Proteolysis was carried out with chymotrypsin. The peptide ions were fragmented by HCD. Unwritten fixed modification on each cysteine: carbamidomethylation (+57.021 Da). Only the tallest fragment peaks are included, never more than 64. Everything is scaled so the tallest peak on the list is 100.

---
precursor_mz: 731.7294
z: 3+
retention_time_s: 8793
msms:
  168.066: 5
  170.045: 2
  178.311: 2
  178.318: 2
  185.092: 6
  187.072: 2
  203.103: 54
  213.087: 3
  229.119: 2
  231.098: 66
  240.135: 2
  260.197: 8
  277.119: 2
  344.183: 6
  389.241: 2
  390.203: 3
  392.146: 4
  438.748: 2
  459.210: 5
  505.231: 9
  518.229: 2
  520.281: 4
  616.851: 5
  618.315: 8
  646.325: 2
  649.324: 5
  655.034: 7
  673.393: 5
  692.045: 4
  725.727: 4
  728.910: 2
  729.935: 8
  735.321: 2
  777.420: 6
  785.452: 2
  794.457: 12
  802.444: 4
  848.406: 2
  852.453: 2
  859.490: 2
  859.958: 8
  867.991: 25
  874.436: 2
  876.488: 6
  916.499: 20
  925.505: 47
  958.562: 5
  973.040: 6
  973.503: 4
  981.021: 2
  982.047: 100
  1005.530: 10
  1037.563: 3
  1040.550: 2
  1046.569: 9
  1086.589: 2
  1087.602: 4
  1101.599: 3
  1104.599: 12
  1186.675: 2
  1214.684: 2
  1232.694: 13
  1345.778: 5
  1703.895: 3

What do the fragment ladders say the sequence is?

With m/z 731.7294 and charge 3+, the precursor has a neutral mass of 2192.166 Da.

Beginning at water plus a proton (19.018), read the y ions from the C-terminus:
y2 260.197: +241.179 = perhaps K + L/I (order unknown)
y3 389.241: +129.044 = E
y4 520.281: +131.040 = M
y5 649.324: +129.043 = E
y6 777.420: +128.096 = K
y7 876.488: +99.068 = V
y8 1005.530: +129.042 = E
y9 1104.599: +99.069 = V
y10 1232.694: +128.095 = K
y11 1345.778: +113.084 = L/I
Whole peptide (MH+) minus the last y ion: 847.40 = an unresolved gap

b ladder, read from the N-terminal end, beginning with a proton (1.007):
b2 231.098: +230.091 = perhaps E + T, or M + V (order unknown)
b3 344.183: +113.085 = L/I
b4 459.210: +115.027 = D
b6 735.321: +276.111 = perhaps E + F (order unknown)
b7 848.406: +113.085 = L/I

Combined: <230.091>LD<276.111>LLKVEVKEME<241.179>. These steps give only the mass of each gap. Any L could be I.

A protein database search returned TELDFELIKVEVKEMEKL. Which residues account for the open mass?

Gap 230.091 -> TE (230.090)
Gap 276.111 -> FE (276.111)
Gap 241.179 -> KL (241.179)
Calculated mass 2192.165 Da; observed 2192.166 Da.

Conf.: confident, 99%
Assigned peaks: 203.103: a2, 213.087: b2-18, 229.119: LD internal, 231.098: b2, 260.197: y2, 277.119: FE internal, 344.183: b3, 389.241: y3, 390.203: FEL internal, 392.146: DFE internal, 438.748: y7^2, 459.210: b4, 505.231: ELDF internal, 518.229: KEME internal, 520.281: y4, 616.851: y10^2, 649.324: y5, 655.034: y16^3, 673.393: y11^2, 725.727: precursor-18^3, 729.935: y12^2, 735.321: b6, 777.420: y6, 785.452: y13-18^2, 794.457: y13^2, 848.406: b7, 867.991: y14^2, 876.488: y7, 916.499: y15-18^2, 925.505: y15^2, 973.040: y16-18^2, 982.047: y16^2, 1005.530: y8, 1037.563: y17-18^2, 1046.569: y17^2, 1086.589: y9-18, 1104.599: y9, 1214.684: y10-18, 1232.694: y10, 1345.778: y11